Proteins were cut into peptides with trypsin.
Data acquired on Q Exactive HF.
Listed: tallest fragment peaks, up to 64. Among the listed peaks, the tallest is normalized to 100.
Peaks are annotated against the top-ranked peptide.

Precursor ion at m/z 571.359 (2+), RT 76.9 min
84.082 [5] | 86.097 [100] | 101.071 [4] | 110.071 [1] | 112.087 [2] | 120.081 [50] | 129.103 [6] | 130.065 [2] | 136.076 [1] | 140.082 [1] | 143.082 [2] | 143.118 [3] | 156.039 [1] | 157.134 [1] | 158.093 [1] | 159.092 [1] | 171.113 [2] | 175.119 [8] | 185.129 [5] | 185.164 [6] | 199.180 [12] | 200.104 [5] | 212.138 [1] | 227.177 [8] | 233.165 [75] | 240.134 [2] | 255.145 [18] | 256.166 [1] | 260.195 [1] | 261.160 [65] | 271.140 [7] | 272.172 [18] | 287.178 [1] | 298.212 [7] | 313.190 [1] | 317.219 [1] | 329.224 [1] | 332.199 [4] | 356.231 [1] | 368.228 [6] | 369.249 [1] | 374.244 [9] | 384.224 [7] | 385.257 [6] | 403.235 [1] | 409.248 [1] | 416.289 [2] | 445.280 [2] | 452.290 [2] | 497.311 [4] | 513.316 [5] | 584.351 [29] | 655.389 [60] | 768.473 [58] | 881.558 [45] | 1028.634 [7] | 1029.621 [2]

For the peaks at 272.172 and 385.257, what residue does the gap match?
A gap of 113.085 fits leucine or isoleucine (L/I), residue mass 113.084.

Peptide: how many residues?
10 residues in total.

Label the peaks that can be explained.
mz,ion
175.119,y1 +R
272.172,y2 +P
385.257,y3 +L
513.316,y4 +Q
584.351,y5 +A
655.389,y6 +A
768.473,y7 +L
881.558,y8 +I
1028.634,y9 +F
261.160,b2 +IF
374.244,b3 +I
158.093,y1-NH3
255.145,y2-NH3
368.228,y3-NH3
356.231,b3-H2O
233.165,a2
143.082,internal AA
157.134,internal LA-CO
185.129,internal LA
199.180,internal IL-CO
200.104,internal AQ
227.177,internal IL
256.166,internal LAA
271.140,internal AAQ
298.212,internal ILA
313.190,internal AQL
369.249,internal ILAA
384.224,internal LAAQ
445.280,internal FILA
86.097,imm L/I
101.071,imm Q
112.087,imm R-NH3
120.081,imm F

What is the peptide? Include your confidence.
  IFILAAQLPR [almost certain]